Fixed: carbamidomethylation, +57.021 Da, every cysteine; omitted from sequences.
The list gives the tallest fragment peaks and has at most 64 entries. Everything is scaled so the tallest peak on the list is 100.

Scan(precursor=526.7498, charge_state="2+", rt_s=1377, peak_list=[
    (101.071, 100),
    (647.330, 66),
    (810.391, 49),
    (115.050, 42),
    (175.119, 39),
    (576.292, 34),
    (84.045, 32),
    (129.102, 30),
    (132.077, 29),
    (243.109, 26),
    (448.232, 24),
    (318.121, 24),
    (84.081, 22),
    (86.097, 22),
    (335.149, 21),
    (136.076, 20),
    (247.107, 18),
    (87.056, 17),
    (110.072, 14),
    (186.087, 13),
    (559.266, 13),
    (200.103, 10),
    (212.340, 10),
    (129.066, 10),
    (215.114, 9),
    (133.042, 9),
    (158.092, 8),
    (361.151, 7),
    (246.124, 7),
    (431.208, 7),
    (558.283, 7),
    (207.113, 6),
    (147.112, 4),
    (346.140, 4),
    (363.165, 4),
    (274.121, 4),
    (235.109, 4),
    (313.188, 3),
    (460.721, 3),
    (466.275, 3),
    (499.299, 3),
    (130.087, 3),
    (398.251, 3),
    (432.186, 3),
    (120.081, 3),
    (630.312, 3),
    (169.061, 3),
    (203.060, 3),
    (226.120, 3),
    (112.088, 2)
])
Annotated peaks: 84.045 Q-NH3 immonium | 86.097 L/I immonium | 87.056 a2 | 101.071 Q immonium | 112.088 R-NH3 immonium | 115.050 b2 | 133.042 C(cam) immonium | 136.076 Y immonium | 158.092 y1-NH3 | 175.119 y1 | 186.087 internal GQ | 200.103 internal AQ | 207.113 internal YA-CO | 215.114 a3 | 235.109 internal YA | 243.109 b3 | 274.121 internal LC | 313.188 internal AQL | 318.121 y2-NH3 | 335.149 y2 | 363.165 internal QYA | 431.208 y3-NH3 | 448.232 y3 | 558.283 y4-H2O | 559.266 y4-NH3 | 576.292 y4 | 647.330 y5 | 810.391 y6
Matches:
* GGQYAQLCR: confident
Modifications: only the fixed ones
Calculated mass: 1051.4869 Da
Precursor error: -1.8 ppm
Explained intensity: 77%
Backbone bonds with an ion: 7 of 8
Neutral mass: 1051.485 Da
Stretches of unproven order: none

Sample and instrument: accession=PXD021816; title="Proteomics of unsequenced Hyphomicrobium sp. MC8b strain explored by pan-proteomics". The sample derives from Hyphomicrobium sp. MC8b. The sample: strain: MC8b; material: cells; medium: mineral minimal medium; time: exponential phase; genome: PRJEB40967. For digestion, trypsin was used. Spectra were acquired on Q Exactive HF.